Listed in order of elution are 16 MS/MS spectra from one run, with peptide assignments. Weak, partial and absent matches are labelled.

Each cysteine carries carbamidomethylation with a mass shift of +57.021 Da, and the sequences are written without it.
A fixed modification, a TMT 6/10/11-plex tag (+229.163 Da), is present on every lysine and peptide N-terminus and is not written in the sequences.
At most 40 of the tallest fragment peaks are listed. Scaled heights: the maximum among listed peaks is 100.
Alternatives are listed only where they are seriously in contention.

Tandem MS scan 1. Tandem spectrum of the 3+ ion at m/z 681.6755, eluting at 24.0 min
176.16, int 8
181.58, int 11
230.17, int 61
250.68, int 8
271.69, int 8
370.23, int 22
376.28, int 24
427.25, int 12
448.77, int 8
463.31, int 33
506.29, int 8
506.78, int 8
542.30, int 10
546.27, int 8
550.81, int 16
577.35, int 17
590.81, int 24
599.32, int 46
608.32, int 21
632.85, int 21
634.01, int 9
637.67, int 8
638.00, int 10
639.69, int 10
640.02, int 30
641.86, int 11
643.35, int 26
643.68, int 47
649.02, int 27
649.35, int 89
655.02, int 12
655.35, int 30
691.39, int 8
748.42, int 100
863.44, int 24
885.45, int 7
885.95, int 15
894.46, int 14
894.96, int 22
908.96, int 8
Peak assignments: 376.28 [y(1)+] | 463.31 [y(2)+] | 577.35 [y(3)+] | 691.39 [y(4)+] | 748.42 [y(5)+] | 863.44 [y(6)+] | 271.69 [b(2)++] | 370.23 [b(4)-H3PO4++] | 427.25 [b(5)-H3PO4++] | 506.29 [b(7)-H3PO4++] | 546.27 [b(7)-H2O++] | 599.32 [b(9)-H3PO4++] | 649.02 [precursor-H3PO4+++] | 230.17 [whole tag] | 506.78 [b(7)-H3PO4++ M+1]
Rank 1: RRQS(ph)NASAN(deam)GNNSK
Chance of being right: 90%
Lower-ranked matches: n/a
Source protein: Protein transport protein Sec61 subunit beta (PF3D7_0821800, C0H4W6)

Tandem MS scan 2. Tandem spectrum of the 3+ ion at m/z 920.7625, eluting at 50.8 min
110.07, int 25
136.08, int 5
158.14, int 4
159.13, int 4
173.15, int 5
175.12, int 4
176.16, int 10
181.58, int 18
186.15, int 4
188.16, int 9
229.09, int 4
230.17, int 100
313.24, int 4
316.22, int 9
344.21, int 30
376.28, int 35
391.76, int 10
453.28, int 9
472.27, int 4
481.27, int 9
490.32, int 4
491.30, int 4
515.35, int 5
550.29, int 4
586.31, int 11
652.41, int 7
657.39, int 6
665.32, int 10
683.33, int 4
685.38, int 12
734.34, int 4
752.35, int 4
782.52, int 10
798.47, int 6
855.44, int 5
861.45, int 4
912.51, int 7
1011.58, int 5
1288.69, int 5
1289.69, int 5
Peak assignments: 376.28 [y(1)+] | 782.52 [y(4)+] | 391.76 [y(4)++] | 1011.58 [y(6)+] | 1288.69 [y(8)+] | 344.21 [b(1)+] | 481.27 [b(2)+] | 683.33 [b(4)+] | 515.35 [y(2)-NH3+] | 652.41 [y(3)-NH3+] | 550.29 [b(3)-H2O+] | 665.32 [b(4)-H2O+] | 752.35 [b(5)-H3PO4+] | 316.22 [a(1)+] | 453.28 [a(2)+] | 229.09 [int(NN)] | 110.07 [imm. H] | 136.08 [imm. Y] | 230.17 [whole tag] | 1289.69 [y(8)+ M+1]
Rank 1: NHSDS(ph)INNS(ph)INYNDIHRK as its M+1 isotope
Chance of being right: 60%
Lower-ranked matches: NHS(ph)DSINNS(ph)INYNDIHRK as its M+1 isotope (20%)
The doubt is over which residue is modified.

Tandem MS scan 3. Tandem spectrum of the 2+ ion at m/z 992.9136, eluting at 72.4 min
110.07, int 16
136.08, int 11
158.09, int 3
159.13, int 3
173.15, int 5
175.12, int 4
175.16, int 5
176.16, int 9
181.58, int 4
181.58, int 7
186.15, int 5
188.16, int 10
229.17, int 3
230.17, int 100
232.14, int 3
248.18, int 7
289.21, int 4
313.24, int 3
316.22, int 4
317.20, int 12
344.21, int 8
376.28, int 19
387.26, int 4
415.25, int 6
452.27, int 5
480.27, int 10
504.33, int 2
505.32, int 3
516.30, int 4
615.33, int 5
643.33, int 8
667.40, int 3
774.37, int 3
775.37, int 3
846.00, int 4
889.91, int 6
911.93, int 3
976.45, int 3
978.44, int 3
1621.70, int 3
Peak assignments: 175.12 [y(1)+] | 232.14 [y(2)+] | 317.20 [b(1)+] | 480.27 [b(2)+] | 643.33 [b(3)+] | 774.37 [b(4)+] | 158.09 [y(1)-NH3+] | 289.21 [a(1)+] | 452.27 [a(2)+] | 615.33 [a(3)+] | 136.08 [imm. Y] | 230.17 [whole tag] | 775.37 [b(4)+ M+1]
Rank 1: SYYMS(ph)NTSFSQM(ox)GR as its M+1 isotope
Chance of being right: 35%
Lower-ranked matches: SYYMSNTSFS(ph)QM(ox)GR as its M+1 isotope (20%); SYYMSNTS(ph)FSQM(ox)GR as its M+1 isotope (15%); SYYMSNT(ph)SFSQM(ox)GR as its M+1 isotope (15%)
The doubt is over which residue is modified.
Source protein: SNF2 helicase, putative (PF3D7_0624600, C6KT82)

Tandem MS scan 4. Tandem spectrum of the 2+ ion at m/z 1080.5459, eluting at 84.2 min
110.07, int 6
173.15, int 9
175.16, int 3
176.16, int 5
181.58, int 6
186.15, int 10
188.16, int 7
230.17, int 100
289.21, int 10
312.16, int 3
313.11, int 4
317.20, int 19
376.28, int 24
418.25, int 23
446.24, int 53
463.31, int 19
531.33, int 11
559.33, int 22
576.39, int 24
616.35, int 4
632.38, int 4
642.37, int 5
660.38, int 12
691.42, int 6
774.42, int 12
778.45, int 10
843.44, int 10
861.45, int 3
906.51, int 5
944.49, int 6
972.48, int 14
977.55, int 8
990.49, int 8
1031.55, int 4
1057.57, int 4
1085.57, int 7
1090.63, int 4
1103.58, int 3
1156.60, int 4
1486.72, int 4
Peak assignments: 376.28 [y(1)+] | 463.31 [y(2)+] | 576.39 [y(3)+] | 691.42 [y(4)+] | 778.45 [y(5)+] | 906.51 [y(6)+] | 977.55 [y(7)+] | 1090.63 [y(8)+] | 317.20 [b(1)+] | 446.24 [b(2)+] | 559.33 [b(3)+] | 660.38 [b(4)+] | 774.42 [b(5)+] | 642.37 [b(4)-H2O+] | 843.44 [b(6)-H3PO4+] | 972.48 [b(7)-H3PO4+] | 1085.57 [b(8)-H3PO4+] | 1156.60 [b(9)-H3PO4+] | 1486.72 [b(12)-H3PO4+] | 289.21 [a(1)+] | 418.25 [a(2)+] | 531.33 [a(3)+] | 632.38 [a(4)+] | 1031.55 [precursor-H3PO4++] | 230.17 [whole tag]
Rank 1: SELTNS(ph)ELAQSDLSK
Chance of being right: 99%
Lower-ranked matches: n/a
Source protein: Protein phosphatase PPM12, putative (PF3D7_0704800, Q8IC22)

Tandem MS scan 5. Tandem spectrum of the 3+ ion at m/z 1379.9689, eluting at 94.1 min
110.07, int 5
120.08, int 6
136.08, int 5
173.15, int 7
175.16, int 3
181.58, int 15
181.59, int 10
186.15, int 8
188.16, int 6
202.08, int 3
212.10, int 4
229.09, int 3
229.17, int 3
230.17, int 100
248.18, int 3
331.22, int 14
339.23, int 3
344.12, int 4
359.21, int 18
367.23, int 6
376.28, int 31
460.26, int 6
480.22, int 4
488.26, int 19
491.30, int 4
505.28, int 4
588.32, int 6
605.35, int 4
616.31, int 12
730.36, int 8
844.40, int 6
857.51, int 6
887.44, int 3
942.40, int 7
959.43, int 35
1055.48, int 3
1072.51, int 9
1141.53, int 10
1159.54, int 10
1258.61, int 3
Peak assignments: 376.28 [y(1)+] | 491.30 [y(2)+] | 605.35 [y(3)+] | 359.21 [b(1)+] | 488.26 [b(2)+] | 616.31 [b(3)+] | 730.36 [b(4)+] | 844.40 [b(5)+] | 959.43 [b(6)+] | 1072.51 [b(7)+] | 1159.54 [b(8)+] | 1258.61 [b(9)+] | 857.51 [y(5)-NH3+] | 942.40 [b(6)-NH3+] | 1055.48 [b(7)-NH3+] | 1141.53 [b(8)-H2O+] | 331.22 [a(1)+] | 460.26 [a(2)+] | 588.32 [a(3)+] | 202.08 [int(SN)] | 212.10 [int(NP)] | 229.09 [int(NN)] | 344.12 [int(NND)] | 120.08 [imm. F] | 136.08 [imm. Y] | 230.17 [whole tag]
Rank 1: EEQNNDLSVFSSNEESNPNNNNSNY(ph)ILRNDK as its M+1 isotope
Chance of being right: 30%
Lower-ranked matches: EEQNNDLSVFSSNEESNPNNNNS(ph)NYILRNDK as its M+1 isotope (20%); EEQNNDLSVFS(ph)SNEESNPNNNNSNYILRNDK as its M+1 isotope (10%); EEQNNDLSVFSSNEES(ph)NPNNNNSNYILRNDK as its M+1 isotope (10%)
The doubt is over which residue is modified.

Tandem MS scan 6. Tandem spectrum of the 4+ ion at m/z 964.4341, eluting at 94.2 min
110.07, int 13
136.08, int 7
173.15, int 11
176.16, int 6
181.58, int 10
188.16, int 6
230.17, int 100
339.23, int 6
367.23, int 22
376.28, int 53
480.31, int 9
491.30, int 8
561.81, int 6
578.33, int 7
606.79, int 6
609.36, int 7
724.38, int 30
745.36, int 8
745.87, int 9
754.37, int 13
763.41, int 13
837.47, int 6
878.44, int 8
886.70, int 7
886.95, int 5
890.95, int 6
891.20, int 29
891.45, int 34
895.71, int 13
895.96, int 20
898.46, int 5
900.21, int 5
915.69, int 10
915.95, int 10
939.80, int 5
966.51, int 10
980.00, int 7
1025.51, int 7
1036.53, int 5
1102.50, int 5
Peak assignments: 376.28 [y(1)+] | 491.30 [y(2)+] | 578.33 [y(3)+] | 763.41 [y(5)+] | 878.44 [y(6)+] | 1025.51 [y(7)+] | 367.23 [b(1)+] | 480.31 [b(2)+] | 609.36 [b(3)+] | 724.38 [b(4)+] | 837.47 [b(5)+] | 966.51 [b(6)+] | 561.81 [b(7)++] | 898.46 [y(12)-H3PO4++] | 754.37 [b(11)-H3PO4++] | 339.23 [a(1)+] | 110.07 [imm. H] | 136.08 [imm. Y] | 230.17 [whole tag]
Rank 1: HLEDLERSNS(ph)DIY(ph)S(ph)ESQKFDNASDK
Chance of being right: 15%
Lower-ranked matches: HLEDLERSNS(ph)DIY(ph)SES(ph)QKFDNASDK (15%); HLEDLERS(ph)NSDIY(ph)S(ph)ESQKFDNASDK (15%); HLEDLERS(ph)NSDIY(ph)SES(ph)QKFDNASDK (15%)
The doubt is over which residue is modified.

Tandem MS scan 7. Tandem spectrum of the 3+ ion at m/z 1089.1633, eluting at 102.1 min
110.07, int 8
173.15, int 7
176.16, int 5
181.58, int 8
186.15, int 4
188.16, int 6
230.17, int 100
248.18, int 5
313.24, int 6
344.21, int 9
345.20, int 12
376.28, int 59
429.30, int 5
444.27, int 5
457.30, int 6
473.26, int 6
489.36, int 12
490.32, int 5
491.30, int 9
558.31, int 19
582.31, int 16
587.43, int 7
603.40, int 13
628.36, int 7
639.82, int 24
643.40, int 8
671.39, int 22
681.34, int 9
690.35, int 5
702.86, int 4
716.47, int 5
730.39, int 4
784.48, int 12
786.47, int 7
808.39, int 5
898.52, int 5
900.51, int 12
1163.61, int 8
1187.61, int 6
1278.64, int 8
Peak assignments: 376.28 [y(1)+] | 489.36 [y(2)+] | 603.40 [y(3)+] | 587.43 [b(1)+] | 716.47 [b(2)+] | 1163.61 [b(6)+] | 582.31 [b(6)++] | 1278.64 [b(7)+] | 639.82 [b(7)++] | 690.35 [b(8)++] | 900.51 [y(6)-H3PO4+] | 681.34 [b(8)-H2O++] | 230.17 [whole tag]
Rank 1: KESMNDDTANS(ph)EIT(ph)LNS(ph)NNIK
Chance of being right: 35%
Lower-ranked matches: KESMNDDT(ph)ANS(ph)EITLNS(ph)NNIK (30%); KESMNDDT(ph)ANSEIT(ph)LNS(ph)NNIK (20%)
The doubt is over which residue is modified.
Source protein: START domain-containing protein (PF3D7_0911100, Q8I341)

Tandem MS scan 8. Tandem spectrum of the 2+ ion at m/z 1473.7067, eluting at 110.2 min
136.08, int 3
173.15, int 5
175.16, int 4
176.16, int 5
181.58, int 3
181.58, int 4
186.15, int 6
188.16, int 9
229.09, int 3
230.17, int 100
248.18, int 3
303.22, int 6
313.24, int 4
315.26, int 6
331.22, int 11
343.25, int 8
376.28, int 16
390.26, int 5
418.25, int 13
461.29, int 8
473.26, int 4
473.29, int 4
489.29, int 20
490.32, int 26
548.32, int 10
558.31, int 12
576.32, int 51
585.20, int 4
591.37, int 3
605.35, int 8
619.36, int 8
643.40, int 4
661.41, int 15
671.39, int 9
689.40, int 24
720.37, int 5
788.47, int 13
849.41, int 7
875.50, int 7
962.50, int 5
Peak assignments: 376.28 [y(1)+] | 490.32 [y(2)+] | 605.35 [y(3)+] | 720.37 [y(4)+] | 849.41 [y(5)+] | 962.50 [y(6)+] | 331.22 [b(1)+] | 418.25 [b(2)+] | 489.29 [b(3)+] | 576.32 [b(4)+] | 689.40 [b(5)+] | 788.47 [b(6)+] | 875.50 [b(7)+] | 473.29 [y(2)-NH3+] | 558.31 [b(4)-H2O+] | 671.39 [b(5)-H2O+] | 303.22 [a(1)+] | 390.26 [a(2)+] | 461.29 [a(3)+] | 548.32 [a(4)+] | 661.41 [a(5)+] | 229.09 [int(NN)] | 230.17 [whole tag]
Rank 1: TSASIVSPDS(ph)MGDVNNVIEDDNK as its M+1 isotope
Chance of being right: 80%
Lower-ranked matches: TSASIVS(ph)PDSMGDVNNVIEDDNK as its M+1 isotope (10%)
The doubt is over which residue is modified.

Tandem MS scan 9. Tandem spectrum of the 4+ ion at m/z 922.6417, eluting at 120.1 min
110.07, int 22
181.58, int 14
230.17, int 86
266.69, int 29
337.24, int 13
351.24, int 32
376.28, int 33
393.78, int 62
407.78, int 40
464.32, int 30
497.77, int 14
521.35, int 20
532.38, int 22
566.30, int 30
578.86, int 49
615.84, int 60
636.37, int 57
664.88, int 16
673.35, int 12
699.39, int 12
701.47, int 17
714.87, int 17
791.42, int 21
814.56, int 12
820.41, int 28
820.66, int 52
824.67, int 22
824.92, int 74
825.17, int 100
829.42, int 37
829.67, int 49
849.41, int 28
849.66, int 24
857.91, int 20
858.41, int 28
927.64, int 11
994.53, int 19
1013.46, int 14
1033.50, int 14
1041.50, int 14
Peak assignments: 376.28 [y(1)+] | 532.38 [y(2)+] | 266.69 [y(2)++] | 701.47 [b(2)+] | 351.24 [b(2)++] | 814.56 [b(3)+] | 407.78 [b(3)++] | 927.64 [b(4)+] | 464.32 [b(4)++] | 521.35 [b(5)++] | 578.86 [b(6)++] | 636.37 [b(7)++] | 664.88 [b(8)++] | 994.53 [y(6)-H3PO4+] | 497.77 [y(6)-H3PO4++] | 566.30 [y(7)-H3PO4++] | 615.84 [y(8)-H3PO4++] | 673.35 [y(9)-H3PO4++] | 699.39 [b(9)-H3PO4++] | 110.07 [imm. H] | 230.17 [whole tag]
Rank 1: KNILNDDGS(ph)S(ph)DGNDT(ph)DVHS(ph)MFDRK
Chance of being right: 90%
Lower-ranked matches: n/a
Source protein: cAMP-dependent protein kinase regulatory subunit (PF3D7_1223100, Q7KQK0)

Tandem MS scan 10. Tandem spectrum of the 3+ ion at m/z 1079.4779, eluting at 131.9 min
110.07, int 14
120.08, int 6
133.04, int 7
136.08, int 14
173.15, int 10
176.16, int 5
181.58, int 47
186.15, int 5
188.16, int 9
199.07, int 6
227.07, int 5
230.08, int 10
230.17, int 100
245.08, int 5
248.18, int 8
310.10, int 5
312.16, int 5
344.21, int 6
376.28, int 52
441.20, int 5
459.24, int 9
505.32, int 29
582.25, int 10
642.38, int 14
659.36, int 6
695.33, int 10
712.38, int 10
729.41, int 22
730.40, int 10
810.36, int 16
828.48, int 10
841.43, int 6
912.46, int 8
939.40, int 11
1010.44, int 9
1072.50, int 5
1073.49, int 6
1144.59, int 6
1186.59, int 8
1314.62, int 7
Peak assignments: 376.28 [y(1)+] | 505.32 [y(2)+] | 642.38 [y(3)+] | 729.41 [y(4)+] | 828.48 [y(5)+] | 1186.59 [y(8)+] | 582.25 [b(3)+] | 695.33 [b(4)+] | 810.36 [b(5)+] | 939.40 [b(6)+] | 1010.44 [b(7)+] | 712.38 [b(5)-H3PO4+] | 841.43 [b(6)-H3PO4+] | 912.46 [b(7)-H3PO4+] | 1072.50 [b(8)-H3PO4+] | 1314.62 [b(10)-H3PO4+] | 227.07 [int(DE-H2O)] | 230.08 [int(ND)] | 245.08 [int(DE)] | 110.07 [imm. H] | 133.04 [imm. C(cam)] | 230.17 [whole tag] | 1073.49 [b(8)-H3PO4+ M+1]
Rank 1: S(ph)NALDEACLELS(ph)EEVENDVSHEK as its M+1 isotope
Chance of being right: 99%
Lower-ranked matches: n/a
Source protein: Chromatin assembly factor 1 protein WD40 domain, putative (PF3D7_0110700, Q8I238)

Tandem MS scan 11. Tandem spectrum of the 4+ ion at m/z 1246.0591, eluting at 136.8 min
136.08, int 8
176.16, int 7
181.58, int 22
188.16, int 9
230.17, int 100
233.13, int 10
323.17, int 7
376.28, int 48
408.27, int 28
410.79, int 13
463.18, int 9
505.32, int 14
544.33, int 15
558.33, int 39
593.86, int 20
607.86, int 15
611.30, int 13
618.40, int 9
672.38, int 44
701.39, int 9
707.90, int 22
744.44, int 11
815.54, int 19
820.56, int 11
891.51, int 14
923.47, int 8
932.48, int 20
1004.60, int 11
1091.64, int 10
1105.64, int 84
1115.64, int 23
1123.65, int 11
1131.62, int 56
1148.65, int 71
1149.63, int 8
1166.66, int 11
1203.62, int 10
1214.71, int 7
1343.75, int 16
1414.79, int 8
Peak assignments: 376.28 [y(1)+] | 820.56 [y(3)+] | 410.79 [y(3)++] | 815.54 [b(3)+] | 408.27 [b(3)++] | 1115.64 [b(6)+] | 558.33 [b(6)++] | 1214.71 [b(7)+] | 607.86 [b(7)++] | 1343.75 [b(8)+] | 672.38 [b(8)++] | 1414.79 [b(9)+] | 707.90 [b(9)++] | 1091.64 [y(6)-H3PO4+] | 701.39 [y(8)-H3PO4++] | 932.48 [y(12)-H3PO4++] | 463.18 [int(DPYS)] | 136.08 [imm. Y] | 230.17 [whole tag]
Rank 1: LKDEGNVEALT(ph)DDGEEGS(ph)INEADPYSDYFSS(ph)DSKK
Chance of being right: 45%
Lower-ranked matches: LKDEGNVEALT(ph)DDGEEGS(ph)INEADPYSDYFS(ph)SDSKK (20%)
The doubt is over which residue is modified.

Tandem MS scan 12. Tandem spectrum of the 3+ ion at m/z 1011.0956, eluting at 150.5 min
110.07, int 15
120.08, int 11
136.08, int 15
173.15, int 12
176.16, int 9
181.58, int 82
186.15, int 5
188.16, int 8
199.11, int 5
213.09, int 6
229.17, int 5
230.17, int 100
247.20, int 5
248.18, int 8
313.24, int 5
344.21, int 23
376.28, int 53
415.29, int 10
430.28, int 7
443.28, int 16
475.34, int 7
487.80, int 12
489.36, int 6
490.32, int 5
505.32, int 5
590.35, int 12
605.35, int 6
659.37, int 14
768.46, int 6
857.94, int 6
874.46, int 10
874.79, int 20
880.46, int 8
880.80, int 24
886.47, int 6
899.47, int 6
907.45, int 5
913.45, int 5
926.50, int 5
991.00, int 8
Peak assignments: 376.28 [y(1)+] | 475.34 [y(2)+] | 430.28 [y(5)++] | 487.80 [y(6)++] | 344.21 [b(1)+] | 443.28 [b(2)+] | 590.35 [b(3)+] | 659.37 [b(4)-H3PO4+] | 415.29 [a(2)+] | 120.08 [imm. F] | 230.17 [whole tag]
Rank 1: NVFS(ph)PS(ph)TS(ph)VS(ph)NICDDRDIVK
Chance of being right: 25%
Lower-ranked matches: NVFS(ph)PS(ph)T(ph)S(ph)VSNICDDRDIVK (20%); NVFS(ph)PS(ph)T(ph)SVS(ph)NICDDRDIVK (20%); NVFS(ph)PST(ph)S(ph)VS(ph)NICDDRDIVK (20%)
The doubt is over which residue is modified.
Source protein: mRNA-decapping enzyme 2, putative (PF3D7_1308900, Q8IEM5)

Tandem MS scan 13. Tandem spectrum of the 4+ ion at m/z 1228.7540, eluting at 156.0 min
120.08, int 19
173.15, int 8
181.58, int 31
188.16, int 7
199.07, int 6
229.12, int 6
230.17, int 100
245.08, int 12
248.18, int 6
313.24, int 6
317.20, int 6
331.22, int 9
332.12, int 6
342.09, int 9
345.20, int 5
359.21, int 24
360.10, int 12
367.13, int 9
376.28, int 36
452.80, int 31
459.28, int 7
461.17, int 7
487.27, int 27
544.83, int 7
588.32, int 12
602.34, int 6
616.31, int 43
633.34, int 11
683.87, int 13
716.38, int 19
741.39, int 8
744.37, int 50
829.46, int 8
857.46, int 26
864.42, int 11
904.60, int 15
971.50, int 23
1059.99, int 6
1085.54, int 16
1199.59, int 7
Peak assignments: 376.28 [y(1)+] | 904.60 [y(4)+] | 452.80 [y(4)++] | 359.21 [b(1)+] | 487.27 [b(2)+] | 616.31 [b(3)+] | 744.37 [b(4)+] | 857.46 [b(5)+] | 971.50 [b(6)+] | 1085.54 [b(7)+] | 1199.59 [b(8)+] | 544.83 [y(6)-H3PO4++] | 602.34 [y(7)-H3PO4++] | 683.87 [y(8)-H3PO4++] | 741.39 [y(9)-H3PO4++] | 864.42 [y(11)-H3PO4++] | 1059.99 [y(14)-H3PO4++] | 331.22 [a(1)+] | 459.28 [a(2)+] | 588.32 [a(3)+] | 716.38 [a(4)+] | 829.46 [a(5)+] | 229.12 [int(ID)] | 245.08 [int(DE)] | 342.09 [int(DED-H2O)] | 360.10 [int(DED)] | 120.08 [imm. F] | 230.17 [whole tag]
Rank 1: EQEQLNNNES(ph)EGIDEDLFS(ph)DEFDMDDYDS(ph)DGNKK
Chance of being right: 90%
Lower-ranked matches: n/a
Source protein: Uncharacterized protein (PF3D7_1206300, A0A143ZZM5)

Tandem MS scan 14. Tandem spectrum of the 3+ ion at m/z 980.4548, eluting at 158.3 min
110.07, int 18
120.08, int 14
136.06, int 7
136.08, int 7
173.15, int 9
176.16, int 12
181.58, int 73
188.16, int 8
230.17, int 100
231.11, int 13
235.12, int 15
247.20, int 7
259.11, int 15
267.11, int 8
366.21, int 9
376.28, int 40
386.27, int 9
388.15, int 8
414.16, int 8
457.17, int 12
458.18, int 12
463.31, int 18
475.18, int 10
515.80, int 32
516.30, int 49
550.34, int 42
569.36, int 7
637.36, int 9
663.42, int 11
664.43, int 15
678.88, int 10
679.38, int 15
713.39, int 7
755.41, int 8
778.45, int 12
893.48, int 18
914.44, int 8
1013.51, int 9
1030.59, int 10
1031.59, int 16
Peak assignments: 376.28 [y(1)+] | 463.31 [y(2)+] | 550.34 [y(3)+] | 663.42 [y(4)+] | 778.45 [y(5)+] | 893.48 [y(6)+] | 386.27 [b(1)+] | 569.36 [b(3)-NH3+] | 1030.59 [b(7)-H3PO4+] | 515.80 [b(7)-H3PO4++] | 120.08 [imm. F] | 230.17 [whole tag]
Rank 1: RISIFS(ph)DLET(ph)S(ph)TNIDDISSK
Chance of being right: 30%
Lower-ranked matches: RISIFS(ph)DLETS(ph)T(ph)NIDDISSK (30%); RISIFS(ph)DLET(ph)ST(ph)NIDDISSK (20%)
The doubt is over which residue is modified.

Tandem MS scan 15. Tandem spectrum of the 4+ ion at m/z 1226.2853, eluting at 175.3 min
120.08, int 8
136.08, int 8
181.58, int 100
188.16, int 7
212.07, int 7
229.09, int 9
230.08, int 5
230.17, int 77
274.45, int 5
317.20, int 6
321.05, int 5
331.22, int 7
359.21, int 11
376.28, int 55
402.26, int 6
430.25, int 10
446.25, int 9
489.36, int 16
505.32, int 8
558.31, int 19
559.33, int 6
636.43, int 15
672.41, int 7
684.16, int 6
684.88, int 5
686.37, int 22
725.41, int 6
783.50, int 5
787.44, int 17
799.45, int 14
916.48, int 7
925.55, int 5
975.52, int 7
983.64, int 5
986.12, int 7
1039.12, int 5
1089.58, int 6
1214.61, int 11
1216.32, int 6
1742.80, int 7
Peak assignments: 376.28 [y(1)+] | 489.36 [y(2)+] | 636.43 [y(3)+] | 783.50 [y(4)+] | 359.21 [b(1)+] | 430.25 [b(2)+] | 558.31 [b(3)+] | 686.37 [b(4)+] | 799.45 [b(5)+] | 331.22 [a(1)+] | 402.26 [a(2)+] | 120.08 [imm. F] | 136.08 [imm. Y] | 230.17 [whole tag]
Rank 1: EAQQINDDNYFNS(ph)EKS(ph)S(ph)DIS(ph)EDQDLLNNNFFLK
Chance of being right: 25%
Lower-ranked matches: EAQQINDDNY(ph)FNS(ph)EKSS(ph)DIS(ph)EDQDLLNNNFFLK (15%); EAQQINDDNY(ph)FNSEKS(ph)S(ph)DIS(ph)EDQDLLNNNFFLK (15%); EAQQINDDNY(ph)FNS(ph)EKS(ph)S(ph)DISEDQDLLNNNFFLK (15%)
The doubt is over which residue is modified.

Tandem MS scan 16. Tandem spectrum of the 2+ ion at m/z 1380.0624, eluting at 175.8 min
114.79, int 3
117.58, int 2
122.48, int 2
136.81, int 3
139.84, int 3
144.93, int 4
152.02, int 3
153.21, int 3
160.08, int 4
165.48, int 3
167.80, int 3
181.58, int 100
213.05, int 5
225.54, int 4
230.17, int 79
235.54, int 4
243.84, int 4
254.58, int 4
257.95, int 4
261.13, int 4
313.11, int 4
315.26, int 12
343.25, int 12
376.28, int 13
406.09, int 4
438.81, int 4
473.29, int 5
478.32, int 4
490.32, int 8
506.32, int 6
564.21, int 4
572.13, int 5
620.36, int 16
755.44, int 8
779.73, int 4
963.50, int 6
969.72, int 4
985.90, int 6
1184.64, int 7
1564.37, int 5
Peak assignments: 376.28 [y(1)+] | 490.32 [y(2)+] | 343.25 [b(1)+] | 506.32 [b(2)+] | 620.36 [b(3)+] | 963.50 [b(6)+] | 473.29 [y(2)-NH3+] | 315.26 [a(1)+] | 478.32 [a(2)+] | 230.17 [whole tag]
Rank 1: LYNLDDS(ph)SS(ph)NDIMNS(ph)MNK
Chance of being right: 25%
Lower-ranked matches: LYNLDDS(ph)S(ph)SNDIMNS(ph)MNK (25%); LYNLDDSS(ph)S(ph)NDIMNS(ph)MNK (20%); LYNLDDS(ph)S(ph)S(ph)NDIMNSMNK (10%)
The doubt is over which residue is modified.
Source protein: Uncharacterized protein (PF3D7_1138700, Q8IHX8)

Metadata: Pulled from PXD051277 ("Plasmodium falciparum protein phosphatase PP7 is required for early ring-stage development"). Sample source (organism): Plasmodium falciparum 3D7. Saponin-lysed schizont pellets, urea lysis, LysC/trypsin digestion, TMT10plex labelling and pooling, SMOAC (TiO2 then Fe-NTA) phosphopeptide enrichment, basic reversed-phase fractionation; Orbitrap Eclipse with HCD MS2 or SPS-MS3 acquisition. Recorded for this sample: strain: 3D7 DiCre PP7-HA:loxP; material: schizonts (saponin-lysed parasite pellet); medium: RPMI 1640 with Albumax II in human erythrocytes; extract: SMOAC phosphopeptide enrichment, basic reversed-phase fractionation; tmt channels: vehicle (DMSO) vs rapamycin-induced PP7 disruption, 5 each; fraction: fraction 4. Proteolysis: trypsin. Note that the data were acquired on Orbitrap Eclipse with HCD fragmentation.